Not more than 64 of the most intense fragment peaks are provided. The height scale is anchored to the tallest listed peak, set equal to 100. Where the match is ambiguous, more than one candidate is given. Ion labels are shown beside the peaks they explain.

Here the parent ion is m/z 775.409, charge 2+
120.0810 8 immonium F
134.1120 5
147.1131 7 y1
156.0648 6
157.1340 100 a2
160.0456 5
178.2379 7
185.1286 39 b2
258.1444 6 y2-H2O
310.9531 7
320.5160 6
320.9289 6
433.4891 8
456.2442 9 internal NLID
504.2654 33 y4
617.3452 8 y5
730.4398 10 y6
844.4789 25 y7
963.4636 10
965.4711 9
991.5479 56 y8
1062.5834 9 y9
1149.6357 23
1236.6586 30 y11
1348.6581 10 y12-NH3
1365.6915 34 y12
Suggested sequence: AIESSAFNLIDLEK
Est. probability: 99%
Elemental formula: C69H112N16O24 | Backbone bonds with an ion: 9 of 13 | Protein: Titin-like (LOC113501661, A0A7E5WD45) | Location: 1527-1540 | Stretches of unproven order: A1-I2, D11-E13

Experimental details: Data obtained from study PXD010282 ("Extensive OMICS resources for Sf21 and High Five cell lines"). Species listed for the study: Spodoptera frugiperda and Trichoplusia ni. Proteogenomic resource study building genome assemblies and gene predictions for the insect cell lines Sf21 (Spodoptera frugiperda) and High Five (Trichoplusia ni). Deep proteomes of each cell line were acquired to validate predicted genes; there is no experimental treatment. Sample details: strain: High Five; material: cells; extract: tryptic peptides, high pH reversed-phase prefractionated; method: MaxQuant Andromeda peak list, HCD FTMS. Digestion: trypsin. Fragments with a clear isotope pattern were recalculated as singly charged ions.